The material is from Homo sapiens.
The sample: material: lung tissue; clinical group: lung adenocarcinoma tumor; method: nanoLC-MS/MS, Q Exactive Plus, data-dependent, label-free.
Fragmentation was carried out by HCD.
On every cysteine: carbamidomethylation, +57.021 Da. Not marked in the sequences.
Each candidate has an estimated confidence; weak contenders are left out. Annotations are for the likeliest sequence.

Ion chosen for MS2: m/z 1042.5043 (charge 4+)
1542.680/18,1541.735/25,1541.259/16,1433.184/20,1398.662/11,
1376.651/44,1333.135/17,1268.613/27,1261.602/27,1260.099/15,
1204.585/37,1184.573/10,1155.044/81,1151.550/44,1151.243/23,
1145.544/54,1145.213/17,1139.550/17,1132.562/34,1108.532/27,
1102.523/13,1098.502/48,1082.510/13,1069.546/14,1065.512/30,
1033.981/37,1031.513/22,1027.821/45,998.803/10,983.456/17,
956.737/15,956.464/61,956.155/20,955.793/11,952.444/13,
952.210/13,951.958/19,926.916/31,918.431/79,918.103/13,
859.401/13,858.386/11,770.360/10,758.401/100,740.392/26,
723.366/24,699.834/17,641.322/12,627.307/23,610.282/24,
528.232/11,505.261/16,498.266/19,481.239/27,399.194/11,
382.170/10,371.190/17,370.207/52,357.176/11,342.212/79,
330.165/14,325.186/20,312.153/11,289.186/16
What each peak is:
mz,ion
289.186,y3
312.153,ELS-H2O internal
330.165,ELS internal
357.176,VQE internal
370.207,VGNV internal
371.190,y8-NH3++
399.194,GNVQ internal
481.239,ETLH internal
505.261,y5
699.834,y13++
740.392,y8-H2O
758.401,y8
770.360,y21+++
858.386,y16++
918.103,y25+++
918.431,y9
926.916,y17++
955.793,y26+++
983.456,y18++
998.803,y27+++
1027.821,y28+++
1031.513,y10
1033.981,y19++
1065.512,y29+++
1069.546,b9-NH3
1098.502,y20++
1108.532,y30+++
1132.562,y11
1155.044,y21++
1204.585,y22++
1260.099,y23-NH3++
1261.602,y12
1268.613,y23++
1333.135,y24++
1376.651,y25++
1398.662,y13
1433.184,y26++
Leading candidate: [+43.0058]-FRVGNVQELSELSEQVLETLHDAMHETLCPGVTDAAK
Assignment confidence: 0.99
Competing matches: none found
Mods: carbamylation on the N-terminus | Elemental formula: C177H284N50O62S2 | Calculated mass: 4166.0049 Da | Mass error: -4.0 ppm | Explained intensity: 62% | Species: Homo sapiens | Neutral mass: 4165.988 Da | Residues the ladder does not order: F1-Q7, D22-M24, P30-V32, T33-D34, A35-K37